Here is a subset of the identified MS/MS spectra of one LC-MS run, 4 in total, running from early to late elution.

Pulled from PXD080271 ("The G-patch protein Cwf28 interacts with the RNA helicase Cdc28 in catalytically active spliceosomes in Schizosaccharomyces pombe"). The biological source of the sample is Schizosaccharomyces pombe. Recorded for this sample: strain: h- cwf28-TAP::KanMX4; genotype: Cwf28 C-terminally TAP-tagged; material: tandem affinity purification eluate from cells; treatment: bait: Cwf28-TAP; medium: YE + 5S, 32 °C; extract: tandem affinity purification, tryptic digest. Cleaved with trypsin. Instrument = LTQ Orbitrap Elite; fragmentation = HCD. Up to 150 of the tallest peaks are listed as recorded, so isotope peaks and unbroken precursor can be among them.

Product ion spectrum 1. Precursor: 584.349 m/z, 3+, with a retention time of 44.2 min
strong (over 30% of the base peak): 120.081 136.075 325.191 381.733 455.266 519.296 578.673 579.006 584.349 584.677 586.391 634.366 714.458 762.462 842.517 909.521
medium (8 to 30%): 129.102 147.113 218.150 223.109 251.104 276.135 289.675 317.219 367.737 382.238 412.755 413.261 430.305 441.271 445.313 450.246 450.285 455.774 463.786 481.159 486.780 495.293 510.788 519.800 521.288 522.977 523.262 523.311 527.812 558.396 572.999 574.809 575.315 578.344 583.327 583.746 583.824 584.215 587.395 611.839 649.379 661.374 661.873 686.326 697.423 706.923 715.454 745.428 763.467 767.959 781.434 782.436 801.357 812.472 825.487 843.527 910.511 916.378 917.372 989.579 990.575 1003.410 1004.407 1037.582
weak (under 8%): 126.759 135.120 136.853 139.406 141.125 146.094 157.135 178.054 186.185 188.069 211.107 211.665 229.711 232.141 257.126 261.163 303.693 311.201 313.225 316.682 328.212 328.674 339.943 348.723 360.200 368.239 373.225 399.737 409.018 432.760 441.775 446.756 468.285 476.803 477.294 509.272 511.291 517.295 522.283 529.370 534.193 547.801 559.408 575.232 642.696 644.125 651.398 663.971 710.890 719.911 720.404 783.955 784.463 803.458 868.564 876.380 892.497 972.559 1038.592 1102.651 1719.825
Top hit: KAIHQALFQQGVLVAK
Confidence: 99%
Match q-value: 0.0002 | Neutral mass: 1750.025 Da
Fragment annotation:
120.081 → Imm-F
129.102 → y1-H2O+
147.113 → y1+
218.150 → y2+
257.126 → QQ internal
276.135 → FQ internal
289.675 → b5++
313.225 → b3+
316.682 → b6-NH3++
317.219 → y3+
325.191 → b6++
373.225 → b7-NH3++
381.733 → b7++
382.238 → b7++ M+1
430.305 → y4+
446.756 → b8-NH3++
450.246 → AIHQ internal
450.285 → b4+
455.266 → b8++
486.780 → y9-NH3++
495.293 → y9++
510.788 → b9-NH3++
511.291 → b9-NH3++ M+1
519.296 → b9++
519.800 → b9++ M+1
529.370 → y5+
574.809 → b10-NH3++
575.315 → b10-NH3++ M+1
578.344 → b5+
578.673 → parent-NH3+++
579.006 → parent-NH3+++ M+1
584.349 → parent+++
586.391 → y6+
587.395 → y6+ M+1
611.839 → b11++
649.379 → b6+
661.374 → b12++
661.873 → b12++ M+1
697.423 → y7-NH3+
714.458 → y7+
719.911 → y13++
745.428 → b7-NH3+
762.462 → b7+
763.467 → b7+ M+1
803.458 → y15-NH3++
825.487 → y8-NH3+
842.517 → y8+
843.527 → y8+ M+1
892.497 → b8-NH3+
909.521 → b8+
972.559 → y9-NH3+
989.579 → y9+
990.575 → y9+ M+1
1037.582 → b9+
1038.592 → b9+ M+1
1102.651 → y10+

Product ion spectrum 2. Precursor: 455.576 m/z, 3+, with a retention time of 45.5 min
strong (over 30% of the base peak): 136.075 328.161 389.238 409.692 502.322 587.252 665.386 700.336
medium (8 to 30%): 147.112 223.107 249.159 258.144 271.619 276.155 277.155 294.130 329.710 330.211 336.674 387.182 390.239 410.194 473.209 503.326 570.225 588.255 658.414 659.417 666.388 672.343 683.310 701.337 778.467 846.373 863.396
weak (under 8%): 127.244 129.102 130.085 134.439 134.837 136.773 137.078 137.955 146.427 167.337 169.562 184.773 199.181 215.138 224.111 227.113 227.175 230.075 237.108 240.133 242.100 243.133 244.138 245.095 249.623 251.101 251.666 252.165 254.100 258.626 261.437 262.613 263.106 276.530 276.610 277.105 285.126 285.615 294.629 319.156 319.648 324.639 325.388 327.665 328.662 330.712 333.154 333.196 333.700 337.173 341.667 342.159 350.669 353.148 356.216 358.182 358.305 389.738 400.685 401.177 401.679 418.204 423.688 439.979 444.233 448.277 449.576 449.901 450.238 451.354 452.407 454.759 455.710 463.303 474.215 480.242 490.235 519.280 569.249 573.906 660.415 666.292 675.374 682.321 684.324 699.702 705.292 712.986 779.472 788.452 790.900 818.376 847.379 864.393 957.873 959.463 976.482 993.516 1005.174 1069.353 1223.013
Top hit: SRNDNLYLLEK
Confidence: 99%
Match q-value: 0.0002 | Neutral mass: 1363.706 Da
Fragment annotation:
129.102 → y1-H2O+
130.085 → y1-NH3+
136.075 → Imm-Y
137.078 → Imm-Y M+1
147.112 → y1+
199.181 → LL-CO internal
215.138 → LE-CO internal
227.113 → b2-NH3+
227.175 → LL internal
230.075 → ND internal
237.108 → b4++
243.133 → LE internal
249.159 → LY-CO internal
251.666 → y4++
252.165 → y4++ M+1
258.144 → y2-H2O+
276.155 → y2+
277.155 → LY internal
285.126 → b5-H2O++
285.615 → b5-NH3++
294.130 → b5++
294.629 → b5++ M+1
333.196 → y5++
333.700 → y5++ M+1
341.667 → b6-H2O++
342.159 → b6-NH3++
350.669 → b6++
356.216 → LLE internal
358.182 → b3+
389.238 → y3+
390.239 → LYL internal
423.688 → b7-NH3++
449.576 → parent-H2O+++
449.901 → parent-NH3+++
450.238 → parent-NH3+++ M+1
473.209 → b4+
474.215 → b4+ M+1
502.322 → y4+
503.326 → y4+ M+1
519.280 → YLLE internal
570.225 → b5-NH3+
587.252 → b5+
588.255 → b5+ M+1
665.386 → y5+
666.388 → y5+ M+1
672.343 → a6+
682.321 → b6-H2O+
683.310 → b6-NH3+
700.336 → b6+
701.337 → b6+ M+1
778.467 → y6+
779.472 → y6+ M+1
846.373 → b7-NH3+
847.379 → b7-NH3+ M+1
863.396 → b7+
864.393 → b7+ M+1
959.463 → b8-NH3+
976.482 → b8+

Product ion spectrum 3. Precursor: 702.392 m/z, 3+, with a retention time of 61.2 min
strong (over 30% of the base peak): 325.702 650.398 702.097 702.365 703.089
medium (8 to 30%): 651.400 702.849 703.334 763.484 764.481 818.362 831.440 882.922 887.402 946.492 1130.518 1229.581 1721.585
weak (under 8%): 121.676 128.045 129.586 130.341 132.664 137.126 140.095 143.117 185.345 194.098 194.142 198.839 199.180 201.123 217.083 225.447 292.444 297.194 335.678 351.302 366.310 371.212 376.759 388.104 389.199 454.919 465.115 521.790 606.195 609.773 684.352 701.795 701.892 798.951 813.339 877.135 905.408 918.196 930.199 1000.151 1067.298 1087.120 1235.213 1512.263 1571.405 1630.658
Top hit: SITDQSSSVPAGVILPPPAIR
Confidence: 90%
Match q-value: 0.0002 | Neutral mass: 2104.154 Da
Fragment annotation:
201.123 → b2+
217.083 → TD internal
325.702 → y6++
650.398 → y6+
651.400 → y6+ M+1
763.484 → y7+
764.481 → y7+ M+1
887.402 → b9-H2O+
905.408 → b9+
1130.518 → b12+
1229.581 → b13+

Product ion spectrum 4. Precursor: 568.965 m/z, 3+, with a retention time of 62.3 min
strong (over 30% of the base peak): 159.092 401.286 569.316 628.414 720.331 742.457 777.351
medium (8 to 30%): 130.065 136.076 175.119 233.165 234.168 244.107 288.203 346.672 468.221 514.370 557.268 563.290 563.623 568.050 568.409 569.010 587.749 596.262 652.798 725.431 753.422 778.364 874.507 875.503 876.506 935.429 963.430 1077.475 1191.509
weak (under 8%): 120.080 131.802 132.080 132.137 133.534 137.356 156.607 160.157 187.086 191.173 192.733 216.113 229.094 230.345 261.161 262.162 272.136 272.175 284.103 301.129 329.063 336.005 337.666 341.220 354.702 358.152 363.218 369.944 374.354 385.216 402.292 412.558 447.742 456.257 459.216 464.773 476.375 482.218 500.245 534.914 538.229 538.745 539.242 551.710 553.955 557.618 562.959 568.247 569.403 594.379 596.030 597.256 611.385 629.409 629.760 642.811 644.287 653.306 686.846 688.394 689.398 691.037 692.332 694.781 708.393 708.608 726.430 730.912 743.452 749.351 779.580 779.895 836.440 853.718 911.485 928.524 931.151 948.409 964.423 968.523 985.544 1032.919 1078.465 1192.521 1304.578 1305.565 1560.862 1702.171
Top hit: DRLDGYGWNNLILR
Confidence: 99%
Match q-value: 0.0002 | Neutral mass: 1703.873 Da
Fragment annotation:
136.076 → Imm-Y
159.092 → Imm-W
175.119 → y1+
216.113 → GW-CO internal
229.094 → NN internal
244.107 → GW internal
272.136 → b2+
288.203 → y2+
301.129 → WN internal
341.220 → NLI internal
358.152 → GWN internal
363.218 → y6-NH3++
385.216 → b3+
401.286 → y3+
402.292 → y3+ M+1
456.257 → y7-NH3++
464.773 → y7++
482.218 → b8++
500.245 → b4+
514.370 → y4+
539.242 → b9++
557.268 → b5+
562.959 → parent-H2O+++
563.290 → parent-NH3+++
563.623 → parent-NH3+++ M+1
587.749 → b10-NH3++
596.262 → b10++
611.385 → y5-NH3+
628.414 → y5+
644.287 → b11-NH3++
652.798 → b11++
692.332 → a6+
720.331 → b6+
725.431 → y6-NH3+
726.430 → y6-NH3+ M+1
742.457 → y6+
749.351 → a7+
777.351 → b7+
935.429 → a8+
963.430 → b8+
968.523 → y8-NH3+
1077.475 → b9+
1191.509 → b10+
1192.521 → b10+ M+1